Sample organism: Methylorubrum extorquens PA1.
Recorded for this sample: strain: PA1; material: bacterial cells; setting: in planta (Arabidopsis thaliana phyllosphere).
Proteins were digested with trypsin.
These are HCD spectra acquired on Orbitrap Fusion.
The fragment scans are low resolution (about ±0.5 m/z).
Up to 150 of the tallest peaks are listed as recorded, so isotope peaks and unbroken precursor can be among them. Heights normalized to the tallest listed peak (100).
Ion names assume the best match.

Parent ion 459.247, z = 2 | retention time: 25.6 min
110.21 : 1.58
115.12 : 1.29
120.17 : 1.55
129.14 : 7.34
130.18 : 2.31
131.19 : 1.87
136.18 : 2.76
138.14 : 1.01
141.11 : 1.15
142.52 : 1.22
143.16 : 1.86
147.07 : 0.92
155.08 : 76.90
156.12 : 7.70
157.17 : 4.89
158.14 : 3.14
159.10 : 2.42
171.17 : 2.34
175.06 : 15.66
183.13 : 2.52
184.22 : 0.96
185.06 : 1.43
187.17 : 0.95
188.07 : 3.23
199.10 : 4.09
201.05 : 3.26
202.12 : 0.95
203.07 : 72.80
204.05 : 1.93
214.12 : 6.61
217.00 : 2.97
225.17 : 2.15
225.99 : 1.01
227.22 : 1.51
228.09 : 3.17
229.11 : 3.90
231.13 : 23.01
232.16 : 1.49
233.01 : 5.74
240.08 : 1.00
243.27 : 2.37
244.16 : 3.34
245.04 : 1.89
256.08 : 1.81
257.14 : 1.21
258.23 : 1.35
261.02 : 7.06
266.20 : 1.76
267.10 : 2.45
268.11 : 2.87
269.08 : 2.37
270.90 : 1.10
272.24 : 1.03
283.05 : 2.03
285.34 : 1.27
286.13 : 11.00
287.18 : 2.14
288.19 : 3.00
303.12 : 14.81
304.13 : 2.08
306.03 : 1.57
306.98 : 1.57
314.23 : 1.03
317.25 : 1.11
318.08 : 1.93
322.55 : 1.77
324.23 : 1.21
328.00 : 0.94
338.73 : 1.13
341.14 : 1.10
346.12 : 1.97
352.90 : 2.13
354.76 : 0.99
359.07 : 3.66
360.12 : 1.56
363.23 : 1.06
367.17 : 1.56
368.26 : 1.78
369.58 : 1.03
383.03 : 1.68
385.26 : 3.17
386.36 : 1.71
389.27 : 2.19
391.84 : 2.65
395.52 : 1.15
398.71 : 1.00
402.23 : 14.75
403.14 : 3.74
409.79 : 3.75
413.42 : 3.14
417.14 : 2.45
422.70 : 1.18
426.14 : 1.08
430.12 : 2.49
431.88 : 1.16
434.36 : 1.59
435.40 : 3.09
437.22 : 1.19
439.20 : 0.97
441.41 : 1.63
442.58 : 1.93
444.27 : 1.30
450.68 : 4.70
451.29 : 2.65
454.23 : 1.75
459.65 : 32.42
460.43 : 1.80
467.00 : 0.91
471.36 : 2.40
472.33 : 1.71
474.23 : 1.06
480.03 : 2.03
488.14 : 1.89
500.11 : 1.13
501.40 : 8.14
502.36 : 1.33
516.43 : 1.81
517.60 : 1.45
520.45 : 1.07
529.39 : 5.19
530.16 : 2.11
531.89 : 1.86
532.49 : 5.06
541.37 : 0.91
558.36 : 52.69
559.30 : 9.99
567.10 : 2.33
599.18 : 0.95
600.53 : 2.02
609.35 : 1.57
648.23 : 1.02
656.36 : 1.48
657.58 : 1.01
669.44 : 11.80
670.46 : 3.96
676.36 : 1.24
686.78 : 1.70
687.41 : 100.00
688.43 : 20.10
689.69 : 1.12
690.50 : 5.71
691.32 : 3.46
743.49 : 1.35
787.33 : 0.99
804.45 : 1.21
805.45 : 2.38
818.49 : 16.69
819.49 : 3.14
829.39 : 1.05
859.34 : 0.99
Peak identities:
175.06 y1
303.12 y2
402.23 y3
501.40 y4
558.36 y5
687.41 y6
818.49 y7
231.13 b2
417.14 b4
286.13 y2-NH3
385.26 y3-NH3
669.44 y6-H2O
203.07 a2
403.14 y3 isotope
502.36 y4 isotope
559.30 y5 isotope
688.43 y6 isotope
819.49 y7 isotope
Putative peptide: VMEGVVQR
Match probability: 99%
Modified residues: none | Elemental formula: C38H68N12O12S | Theoretical neutral mass: 916.4800 Da | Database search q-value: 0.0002 | Source protein: Translation initiation factor IF-2 (infB, A0A2N9AQR3) | Stretches of unproven order: none